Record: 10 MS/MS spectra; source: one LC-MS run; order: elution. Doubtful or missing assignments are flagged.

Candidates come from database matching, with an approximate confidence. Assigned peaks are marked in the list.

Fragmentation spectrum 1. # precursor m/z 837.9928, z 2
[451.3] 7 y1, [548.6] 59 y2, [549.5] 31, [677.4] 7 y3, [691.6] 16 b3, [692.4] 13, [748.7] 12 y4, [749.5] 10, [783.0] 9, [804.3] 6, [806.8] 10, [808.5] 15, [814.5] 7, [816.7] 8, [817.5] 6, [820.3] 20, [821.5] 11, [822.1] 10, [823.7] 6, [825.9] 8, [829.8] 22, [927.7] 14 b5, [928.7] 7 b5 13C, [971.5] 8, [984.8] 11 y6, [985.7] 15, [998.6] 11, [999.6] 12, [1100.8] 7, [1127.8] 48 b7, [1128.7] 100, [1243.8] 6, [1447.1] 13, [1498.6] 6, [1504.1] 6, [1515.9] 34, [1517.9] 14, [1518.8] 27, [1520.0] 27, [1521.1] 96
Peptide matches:
1. [TMTpro]-RTEHVAEPK[TMTpro] - 99%

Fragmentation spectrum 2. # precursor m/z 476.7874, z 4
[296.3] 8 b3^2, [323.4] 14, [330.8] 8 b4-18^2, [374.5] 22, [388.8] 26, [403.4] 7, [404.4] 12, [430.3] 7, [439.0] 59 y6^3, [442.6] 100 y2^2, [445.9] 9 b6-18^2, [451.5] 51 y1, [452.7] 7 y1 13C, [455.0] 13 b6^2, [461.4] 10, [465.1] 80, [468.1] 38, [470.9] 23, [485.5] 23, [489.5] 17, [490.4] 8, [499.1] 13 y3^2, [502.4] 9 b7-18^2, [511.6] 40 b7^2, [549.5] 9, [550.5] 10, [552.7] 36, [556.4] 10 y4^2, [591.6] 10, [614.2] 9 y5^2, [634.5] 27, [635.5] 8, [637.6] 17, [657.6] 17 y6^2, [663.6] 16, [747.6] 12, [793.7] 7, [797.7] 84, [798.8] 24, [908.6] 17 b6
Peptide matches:
1. [TMTpro]-NATSDDIK[TMTpro]K[TMTpro] - 99%

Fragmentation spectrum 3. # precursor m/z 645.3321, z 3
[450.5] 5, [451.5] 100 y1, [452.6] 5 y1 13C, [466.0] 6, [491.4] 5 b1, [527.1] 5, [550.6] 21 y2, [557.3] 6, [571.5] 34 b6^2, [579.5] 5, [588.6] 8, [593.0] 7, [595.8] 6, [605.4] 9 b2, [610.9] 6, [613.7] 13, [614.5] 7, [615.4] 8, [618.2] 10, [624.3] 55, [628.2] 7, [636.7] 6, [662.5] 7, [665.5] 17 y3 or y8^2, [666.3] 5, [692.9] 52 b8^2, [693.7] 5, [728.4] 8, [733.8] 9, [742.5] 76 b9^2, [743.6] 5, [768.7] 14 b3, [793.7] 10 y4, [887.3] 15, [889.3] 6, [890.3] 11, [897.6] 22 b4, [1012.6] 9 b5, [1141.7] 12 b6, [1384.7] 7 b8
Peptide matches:
1. [TMTpro]-WNYEDEQDVK[TMTpro] - 99%

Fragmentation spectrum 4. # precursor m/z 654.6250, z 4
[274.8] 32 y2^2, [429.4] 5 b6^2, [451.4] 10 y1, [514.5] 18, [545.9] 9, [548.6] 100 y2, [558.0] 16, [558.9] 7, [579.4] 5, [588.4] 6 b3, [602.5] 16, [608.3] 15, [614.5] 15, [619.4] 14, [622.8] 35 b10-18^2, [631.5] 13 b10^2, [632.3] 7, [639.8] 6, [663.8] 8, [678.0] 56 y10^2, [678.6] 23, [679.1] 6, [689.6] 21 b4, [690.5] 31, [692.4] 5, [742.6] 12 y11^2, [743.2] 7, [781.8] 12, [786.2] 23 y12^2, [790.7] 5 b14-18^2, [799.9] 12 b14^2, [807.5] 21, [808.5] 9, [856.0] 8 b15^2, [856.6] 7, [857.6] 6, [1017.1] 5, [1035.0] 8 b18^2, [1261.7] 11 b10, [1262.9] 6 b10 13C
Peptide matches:
1. [TMTpro]-ALVTPASTSEPPAALELDPK[TMTpro] - 90%

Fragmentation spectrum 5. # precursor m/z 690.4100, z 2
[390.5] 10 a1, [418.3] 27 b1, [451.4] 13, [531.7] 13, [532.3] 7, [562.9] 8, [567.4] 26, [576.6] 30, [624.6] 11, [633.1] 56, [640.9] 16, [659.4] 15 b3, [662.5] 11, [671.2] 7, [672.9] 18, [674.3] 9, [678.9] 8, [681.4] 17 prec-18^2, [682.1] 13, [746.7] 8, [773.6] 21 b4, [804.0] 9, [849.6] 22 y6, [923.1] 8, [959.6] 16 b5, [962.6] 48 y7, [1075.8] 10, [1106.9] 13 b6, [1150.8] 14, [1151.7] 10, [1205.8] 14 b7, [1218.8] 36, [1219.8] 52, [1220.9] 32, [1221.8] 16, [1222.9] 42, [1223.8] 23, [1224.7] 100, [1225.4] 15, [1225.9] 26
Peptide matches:
1. [TMTpro]-LIQNWFVR - 99%

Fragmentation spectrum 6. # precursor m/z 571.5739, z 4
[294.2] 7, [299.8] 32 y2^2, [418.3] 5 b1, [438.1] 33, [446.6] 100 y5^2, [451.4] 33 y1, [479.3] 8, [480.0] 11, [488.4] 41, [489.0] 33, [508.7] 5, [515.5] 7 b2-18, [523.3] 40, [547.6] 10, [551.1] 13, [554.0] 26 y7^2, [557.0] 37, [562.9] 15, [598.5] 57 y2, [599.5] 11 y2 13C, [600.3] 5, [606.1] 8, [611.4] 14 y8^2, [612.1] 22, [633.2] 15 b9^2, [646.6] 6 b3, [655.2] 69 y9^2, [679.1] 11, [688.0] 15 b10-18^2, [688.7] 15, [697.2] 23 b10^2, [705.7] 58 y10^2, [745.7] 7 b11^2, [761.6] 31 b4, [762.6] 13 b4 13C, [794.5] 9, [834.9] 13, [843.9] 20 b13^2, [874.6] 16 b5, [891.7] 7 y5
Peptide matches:
1. [TMTpro]-LDLDLTSDSQPPVFK[TMTpro] - 99%

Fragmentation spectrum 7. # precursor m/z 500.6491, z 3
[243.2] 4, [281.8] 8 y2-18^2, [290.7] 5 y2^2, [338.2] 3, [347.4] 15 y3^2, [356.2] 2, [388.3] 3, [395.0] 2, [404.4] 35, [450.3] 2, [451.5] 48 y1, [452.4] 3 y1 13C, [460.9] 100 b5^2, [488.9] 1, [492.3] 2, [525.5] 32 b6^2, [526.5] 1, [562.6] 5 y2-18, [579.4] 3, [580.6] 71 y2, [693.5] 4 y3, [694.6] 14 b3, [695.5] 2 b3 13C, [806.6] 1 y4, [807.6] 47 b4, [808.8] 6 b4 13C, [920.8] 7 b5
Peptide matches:
1. [TMTpro]-LFELLEK[TMTpro] - 70%
2. [TMTpro]-IFEILEK[TMTpro] - 30%
Mass alone cannot separate the I and L versions.

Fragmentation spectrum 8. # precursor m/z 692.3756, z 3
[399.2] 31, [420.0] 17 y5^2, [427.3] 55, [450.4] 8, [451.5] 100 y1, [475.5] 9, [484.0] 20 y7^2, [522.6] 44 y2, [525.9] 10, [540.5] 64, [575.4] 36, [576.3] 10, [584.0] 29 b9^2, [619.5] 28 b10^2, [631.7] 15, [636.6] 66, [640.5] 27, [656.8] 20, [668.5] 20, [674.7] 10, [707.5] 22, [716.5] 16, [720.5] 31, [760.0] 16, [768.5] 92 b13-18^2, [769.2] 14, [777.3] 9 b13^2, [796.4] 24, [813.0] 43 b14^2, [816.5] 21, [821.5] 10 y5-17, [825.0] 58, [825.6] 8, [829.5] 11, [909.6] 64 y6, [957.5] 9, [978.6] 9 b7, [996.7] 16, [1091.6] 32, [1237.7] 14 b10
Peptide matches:
1. [TMTpro]-DTVTTGVMGAANMAK[TMTpro] - 98%

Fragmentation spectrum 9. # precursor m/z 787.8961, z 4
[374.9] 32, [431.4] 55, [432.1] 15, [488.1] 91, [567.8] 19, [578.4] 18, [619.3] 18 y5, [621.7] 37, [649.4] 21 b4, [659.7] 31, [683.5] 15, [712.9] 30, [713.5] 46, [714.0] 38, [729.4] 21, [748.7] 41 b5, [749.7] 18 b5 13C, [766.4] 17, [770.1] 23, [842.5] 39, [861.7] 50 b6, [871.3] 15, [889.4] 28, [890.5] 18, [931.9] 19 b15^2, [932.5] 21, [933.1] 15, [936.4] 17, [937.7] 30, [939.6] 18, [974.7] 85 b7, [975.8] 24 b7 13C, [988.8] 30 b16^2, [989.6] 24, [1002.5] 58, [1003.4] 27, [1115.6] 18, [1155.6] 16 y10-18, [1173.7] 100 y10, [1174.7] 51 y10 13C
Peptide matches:
1. [TMTpro]-GTSVVLIC[Carbamidomethyl]PQDGMEAIPNPFVQQQDT - 60%

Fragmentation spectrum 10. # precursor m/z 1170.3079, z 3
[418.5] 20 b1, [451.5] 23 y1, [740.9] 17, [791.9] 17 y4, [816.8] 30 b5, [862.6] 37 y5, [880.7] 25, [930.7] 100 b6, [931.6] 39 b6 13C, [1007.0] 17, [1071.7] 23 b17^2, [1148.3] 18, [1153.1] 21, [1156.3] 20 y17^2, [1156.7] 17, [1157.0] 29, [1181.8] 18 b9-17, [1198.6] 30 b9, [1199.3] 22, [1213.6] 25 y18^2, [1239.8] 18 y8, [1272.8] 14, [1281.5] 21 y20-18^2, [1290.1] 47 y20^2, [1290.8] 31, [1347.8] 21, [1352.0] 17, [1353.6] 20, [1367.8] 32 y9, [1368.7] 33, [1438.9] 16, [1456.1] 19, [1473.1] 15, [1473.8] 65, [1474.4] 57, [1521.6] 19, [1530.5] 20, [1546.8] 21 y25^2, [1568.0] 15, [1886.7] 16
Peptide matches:
1. [TMTpro]-ISTPLNPGNPVNNQMFIQDYVANLLK[TMTpro] - 90%

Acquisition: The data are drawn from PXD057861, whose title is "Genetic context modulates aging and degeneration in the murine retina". organism=Mus musculus. Recorded for this sample: material: retina; mixed conditions: nine mouse strains at 4, 12 and 18 months, both sexes, plus pooled carrier channel. Enzyme: trypsin. Peptides were fragmented with CID and the spectra were recorded on Orbitrap Eclipse. Low-resolution MS/MS; allow 0.5 m/z on fragment masses.